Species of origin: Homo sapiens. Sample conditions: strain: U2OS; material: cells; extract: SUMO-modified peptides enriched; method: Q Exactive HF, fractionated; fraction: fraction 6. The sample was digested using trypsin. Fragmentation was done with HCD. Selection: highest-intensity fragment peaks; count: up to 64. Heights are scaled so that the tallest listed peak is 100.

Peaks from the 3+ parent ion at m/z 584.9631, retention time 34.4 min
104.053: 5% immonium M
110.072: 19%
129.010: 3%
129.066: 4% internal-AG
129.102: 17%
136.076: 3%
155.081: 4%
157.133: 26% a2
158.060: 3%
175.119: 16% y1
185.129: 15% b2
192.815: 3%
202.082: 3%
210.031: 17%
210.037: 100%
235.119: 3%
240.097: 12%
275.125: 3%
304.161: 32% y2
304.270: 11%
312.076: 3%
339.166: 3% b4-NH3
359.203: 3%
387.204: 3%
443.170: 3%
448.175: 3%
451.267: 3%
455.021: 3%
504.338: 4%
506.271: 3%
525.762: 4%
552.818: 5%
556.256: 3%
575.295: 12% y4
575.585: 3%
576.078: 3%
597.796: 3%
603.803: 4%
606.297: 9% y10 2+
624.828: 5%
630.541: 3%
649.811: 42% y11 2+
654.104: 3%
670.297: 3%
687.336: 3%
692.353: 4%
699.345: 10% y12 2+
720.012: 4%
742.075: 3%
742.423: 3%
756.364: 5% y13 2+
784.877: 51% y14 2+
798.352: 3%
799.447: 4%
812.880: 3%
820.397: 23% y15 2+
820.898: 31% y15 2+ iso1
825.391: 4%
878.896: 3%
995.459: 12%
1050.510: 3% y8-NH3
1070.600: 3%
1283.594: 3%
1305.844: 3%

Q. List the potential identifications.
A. LAGNVSGSFTLMRDER, probability 0.99

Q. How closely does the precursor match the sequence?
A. +2.9 ppm, based on a calculated m/z of 584.9614.